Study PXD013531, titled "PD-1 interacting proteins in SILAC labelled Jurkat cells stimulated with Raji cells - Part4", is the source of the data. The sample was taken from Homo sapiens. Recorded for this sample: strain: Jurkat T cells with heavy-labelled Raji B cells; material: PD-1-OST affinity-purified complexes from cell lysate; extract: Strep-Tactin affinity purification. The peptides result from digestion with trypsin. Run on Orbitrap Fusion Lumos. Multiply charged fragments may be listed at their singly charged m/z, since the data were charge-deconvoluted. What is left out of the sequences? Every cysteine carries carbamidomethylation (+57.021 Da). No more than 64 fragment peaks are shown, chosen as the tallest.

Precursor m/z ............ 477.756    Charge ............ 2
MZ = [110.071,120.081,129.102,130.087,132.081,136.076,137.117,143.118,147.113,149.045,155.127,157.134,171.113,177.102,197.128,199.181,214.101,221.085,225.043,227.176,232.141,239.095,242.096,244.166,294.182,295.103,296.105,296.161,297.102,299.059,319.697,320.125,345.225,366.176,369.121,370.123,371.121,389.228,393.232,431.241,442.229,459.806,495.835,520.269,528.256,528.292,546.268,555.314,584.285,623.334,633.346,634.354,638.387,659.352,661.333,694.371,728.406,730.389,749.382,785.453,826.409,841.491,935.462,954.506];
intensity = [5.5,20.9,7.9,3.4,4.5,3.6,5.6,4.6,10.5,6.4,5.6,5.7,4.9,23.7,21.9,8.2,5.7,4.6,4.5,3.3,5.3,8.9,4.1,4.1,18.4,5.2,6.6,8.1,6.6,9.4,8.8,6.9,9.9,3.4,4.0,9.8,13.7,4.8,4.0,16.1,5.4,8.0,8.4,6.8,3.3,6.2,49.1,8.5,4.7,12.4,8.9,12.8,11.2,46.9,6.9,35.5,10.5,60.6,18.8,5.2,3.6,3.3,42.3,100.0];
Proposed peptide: [-17.0265]-QLALDHFK
Estimated probability: 99%
Alternative assignments: -
PTMs: cyclisation to pyroglutamate on the N-terminus; Chemical formula: C45H67N11O12; Calculated monoisotopic mass: 953.4971 Da; Bonds covered: 6 of 7; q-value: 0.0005; Protein's organism: Homo sapiens; Observed mass: 953.497 Da; Order not fixed by the main ion series: Q1-L2
Ions assigned:
  110.071 immonium H
  120.081 immonium F
  129.102 y1-H2O
  130.087 y1-NH3
  147.113 y1
  197.128 a2
  294.182 y2
  296.161 b3
  366.176 int. LDH
  431.241 y3
  528.256 y4-H2O
  546.268 y4
  659.352 y5
  661.333 b6
  730.389 y6
  954.506 prec